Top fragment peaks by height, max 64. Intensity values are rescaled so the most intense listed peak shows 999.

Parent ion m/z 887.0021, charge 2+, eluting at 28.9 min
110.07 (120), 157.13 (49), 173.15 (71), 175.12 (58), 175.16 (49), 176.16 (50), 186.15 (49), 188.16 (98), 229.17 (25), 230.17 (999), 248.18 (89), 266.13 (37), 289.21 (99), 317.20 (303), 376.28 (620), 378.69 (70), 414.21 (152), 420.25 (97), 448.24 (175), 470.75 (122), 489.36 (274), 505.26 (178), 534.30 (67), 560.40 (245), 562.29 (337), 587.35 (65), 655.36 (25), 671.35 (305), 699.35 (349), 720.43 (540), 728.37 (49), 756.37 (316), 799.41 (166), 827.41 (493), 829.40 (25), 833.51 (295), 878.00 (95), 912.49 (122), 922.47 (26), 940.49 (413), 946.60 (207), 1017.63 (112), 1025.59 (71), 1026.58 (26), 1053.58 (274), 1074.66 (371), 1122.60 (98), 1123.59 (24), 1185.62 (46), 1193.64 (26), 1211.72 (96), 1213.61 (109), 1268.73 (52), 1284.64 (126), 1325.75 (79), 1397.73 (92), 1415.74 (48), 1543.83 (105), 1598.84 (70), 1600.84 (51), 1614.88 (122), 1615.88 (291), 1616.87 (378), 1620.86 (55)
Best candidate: (tmt)-SMGGHGALIC(cam)ALK(tmt), probability 0.99
PTMs: a TMT 6/10/11-plex tag on the N-terminus, carbamidomethylation on C10 and a TMT 6/10/11-plex tag on K13
Calculated mass: 1771.9843 Da
Share of listed intensity explained: 82%
Cleavages seen: 12 of 12
Protein: S-formylglutathione hydrolase (ESD, P10768)
Location: 149-161
Organism: Homo sapiens
Peptide ends: one end was not made by the enzyme
Stretches of unproven order: none
Assigned peaks: 376.28 y1 +K(tmt), 489.36 y2 +L, 560.40 y3 +A, 720.43 y4 +C(cam), 833.51 y5 +I, 946.60 y6 +L, 1017.63 y7 +A, 1074.66 y8 +G, 1211.72 y9 +H, 1268.73 y10 +G, 1325.75 y11 +G, 317.20 b1 +(tmt)-S, 448.24 b2 +M, 505.26 b3 +G, 562.29 b4 +G, 699.35 b5 +H, 756.37 b6 +G, 378.69 b6 2+, 827.41 b7 +A, 414.21 b7 2+, 940.49 b8 +L, 470.75 b8 2+, 1053.58 b9 +I, 1213.61 b10 +C(cam), 1284.64 b11 +A, 1397.73 b12 +L, 922.47 b8-H2O, 289.21 a1, 420.25 a2, 534.30 a4, 671.35 a5, 728.37 a6, 799.41 a7, 912.49 a8, 1025.59 a9, 1185.62 a10, 878.00 precursor-H2O 2+, 266.13 HGA internal, 110.07 imm H, 230.17 tag ion

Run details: The sample analysed here came from Homo sapiens. Recorded for this sample: run type: fraction series; material: synovial tissue; mixed groups: rheumatoid arthritis pools and osteoarthritis pools; extract: high pH reversed-phase peptide fraction. Cleavage enzyme: trypsin. Spectra were acquired by HCD fragmentation; the instrument was Q Exactive.